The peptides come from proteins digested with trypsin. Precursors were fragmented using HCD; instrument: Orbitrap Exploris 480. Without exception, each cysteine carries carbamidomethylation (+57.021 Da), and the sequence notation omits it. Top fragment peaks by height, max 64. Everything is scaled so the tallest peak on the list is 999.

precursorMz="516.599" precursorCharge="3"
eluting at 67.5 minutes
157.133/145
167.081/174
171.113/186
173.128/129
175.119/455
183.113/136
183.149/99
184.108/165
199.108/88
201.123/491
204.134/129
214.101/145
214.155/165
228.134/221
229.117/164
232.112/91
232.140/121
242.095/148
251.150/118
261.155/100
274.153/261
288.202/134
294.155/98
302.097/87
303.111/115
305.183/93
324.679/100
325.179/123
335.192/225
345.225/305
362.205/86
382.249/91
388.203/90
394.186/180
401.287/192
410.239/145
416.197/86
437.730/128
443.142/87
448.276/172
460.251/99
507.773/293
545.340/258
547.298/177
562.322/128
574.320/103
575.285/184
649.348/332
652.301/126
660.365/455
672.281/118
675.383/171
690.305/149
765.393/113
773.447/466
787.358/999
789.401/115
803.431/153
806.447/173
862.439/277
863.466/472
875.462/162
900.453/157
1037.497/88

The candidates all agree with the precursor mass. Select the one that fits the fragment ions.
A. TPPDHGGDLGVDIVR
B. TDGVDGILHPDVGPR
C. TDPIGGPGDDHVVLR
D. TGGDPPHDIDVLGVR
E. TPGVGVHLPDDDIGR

Option E. Matched b and y ion counts: 2 for A, 1 for B, 2 for C, 1 for D and 12 for E.

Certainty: 0.99
Marked peaks: 787.358: y7, 175.119: y1, 345.225: y3, 228.134: a3, 171.113: a2, 575.285: y5, 394.186: y7^2, 547.298: PGVGVH internal, 900.453: y8, 690.305: y6, 410.239: PGVGV internal, 232.140: y2, 324.679: b7^2, 460.251: y4, 294.155: GVH internal, 1037.497: y9, 199.108: b2, 443.142: PDDD internal